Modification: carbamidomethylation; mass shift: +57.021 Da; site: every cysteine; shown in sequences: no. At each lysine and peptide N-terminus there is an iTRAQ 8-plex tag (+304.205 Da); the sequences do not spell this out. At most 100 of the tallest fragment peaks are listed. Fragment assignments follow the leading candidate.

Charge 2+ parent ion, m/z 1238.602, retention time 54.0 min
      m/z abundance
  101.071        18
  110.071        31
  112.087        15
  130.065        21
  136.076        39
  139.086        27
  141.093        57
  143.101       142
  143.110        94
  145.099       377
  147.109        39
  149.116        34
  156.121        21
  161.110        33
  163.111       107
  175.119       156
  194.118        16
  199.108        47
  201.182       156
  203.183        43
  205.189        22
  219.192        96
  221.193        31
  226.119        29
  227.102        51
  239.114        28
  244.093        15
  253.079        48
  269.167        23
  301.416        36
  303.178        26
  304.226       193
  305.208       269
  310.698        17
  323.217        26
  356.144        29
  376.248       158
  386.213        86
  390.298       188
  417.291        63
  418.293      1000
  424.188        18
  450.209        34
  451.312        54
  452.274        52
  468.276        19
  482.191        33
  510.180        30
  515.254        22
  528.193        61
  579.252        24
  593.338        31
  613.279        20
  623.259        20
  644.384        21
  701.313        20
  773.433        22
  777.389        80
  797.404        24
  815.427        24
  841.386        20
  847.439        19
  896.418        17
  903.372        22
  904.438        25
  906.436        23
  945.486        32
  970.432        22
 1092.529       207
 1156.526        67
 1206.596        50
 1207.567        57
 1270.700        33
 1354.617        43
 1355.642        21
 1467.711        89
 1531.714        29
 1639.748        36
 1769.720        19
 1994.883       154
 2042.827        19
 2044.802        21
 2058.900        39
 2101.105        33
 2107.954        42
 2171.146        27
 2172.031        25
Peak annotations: 101.071 [imm Q] | 112.087 [imm R-NH3] | 136.076 [imm Y] | 175.119 [y1] | 303.178 [y2] | 356.144 [PEE internal] | 386.213 [y3-CH4SO] | 390.298 [a1] | 418.293 [b1] | 450.209 [y3] | 515.254 [y4-CH4SO] | 528.193 [PEEGD internal] | 579.252 [y4] | 644.384 [b3] | 701.313 [y11-NH3++] | 773.433 [b4] | 777.389 [y6-CH4SO] | 841.386 [y6] | 945.486 [b6] | 970.432 [y7] | 1092.529 [y9-CH4SO] | 1156.526 [y9] | 1206.596 [p-CH4SO++] | 1354.617 [y11-CH4SO] | 1467.711 [y12-CH4SO] | 1531.714 [y12] | 1639.748 [y14-CH4SO] | 1994.883 [y17-CH4SO] | 2058.900 [y17]
Peptide candidates:
1. LPEEGDLFDSVEYVEM[Oxidation]QR (high, 99%)
Formula: C101[13C]7H166N25[15N]O38S | Monoisotopic mass: 2475.1782 Da | Explained intensity: 46% | Backbone bonds with an ion: 11 of 17 | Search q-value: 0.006 | Protein: Putative E1b-55kD-associated protein (C7M84_014819, A0A3R7SMF4) | Protein positions: 710-727 | Organism: Penaeus vannamei | Measured neutral mass: 2475.189 Da | Order not shown by the fragments: P2-E3, G5-D6, L7-D9, S10-V11, Y13-V14

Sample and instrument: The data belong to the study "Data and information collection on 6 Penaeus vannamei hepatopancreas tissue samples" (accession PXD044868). Taxonomy: Penaeus vannamei. Sample conditions: material: hepatopancreas; treatment: white spot syndrome virus infection; time: 12 h post infection. Enzymatic digestion was performed using trypsin. Spectra from Q Exactive HF.